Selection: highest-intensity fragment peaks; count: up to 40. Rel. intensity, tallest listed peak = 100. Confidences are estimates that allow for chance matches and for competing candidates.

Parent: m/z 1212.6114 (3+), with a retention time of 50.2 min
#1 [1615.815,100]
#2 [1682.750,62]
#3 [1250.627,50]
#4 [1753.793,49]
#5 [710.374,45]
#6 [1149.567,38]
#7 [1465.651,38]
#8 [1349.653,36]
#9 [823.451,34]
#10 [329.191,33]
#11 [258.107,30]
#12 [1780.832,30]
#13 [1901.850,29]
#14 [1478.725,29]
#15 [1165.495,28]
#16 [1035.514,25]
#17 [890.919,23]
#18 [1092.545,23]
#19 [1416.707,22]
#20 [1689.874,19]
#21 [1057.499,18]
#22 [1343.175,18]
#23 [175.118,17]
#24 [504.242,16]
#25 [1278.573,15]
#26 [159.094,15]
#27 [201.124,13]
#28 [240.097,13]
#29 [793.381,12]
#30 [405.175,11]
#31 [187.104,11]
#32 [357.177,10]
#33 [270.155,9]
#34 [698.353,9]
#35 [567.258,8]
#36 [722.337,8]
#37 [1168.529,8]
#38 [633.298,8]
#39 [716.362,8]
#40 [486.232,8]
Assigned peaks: 175.12: y1 | 329.19: y3 | 710.37: y6 | 823.45: y7 | 1035.51: y9 | 1092.55: y10 | 1149.57: y11 | 1250.63: y12 | 1478.73: y14 | 1689.87: y32^2 | 258.11: b2 | 405.18: b3 | 716.36: b6 | 1349.65: b26^2 | 240.10: b2-18 | 698.35: b6-18 | 201.12: int IS
Assignment: EQFPTISFADFHQLAGVVAVEVTGGPDIPFHPGR (confidence 0.90)
PTMs: none
Molecular formula: C168H247N43O48
Error: -2.3 ppm
Share of listed intensity explained: 44%
Backbone bonds with an ion: 13 of 33
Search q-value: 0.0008
Order not fixed by the main ion series: E1-Q2, P4-I6, S7-V20, E21-V22, P29-H31, P32-G33

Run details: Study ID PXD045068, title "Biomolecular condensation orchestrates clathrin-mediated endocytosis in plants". The analysed material came from Arabidopsis thaliana. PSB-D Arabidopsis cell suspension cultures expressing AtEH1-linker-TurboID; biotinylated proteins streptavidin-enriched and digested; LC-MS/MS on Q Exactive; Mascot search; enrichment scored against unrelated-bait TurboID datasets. Experimental condition: strain: PSB-D; material: cell suspension culture. Proteolytic enzyme: trypsin. The data come from Q Exactive.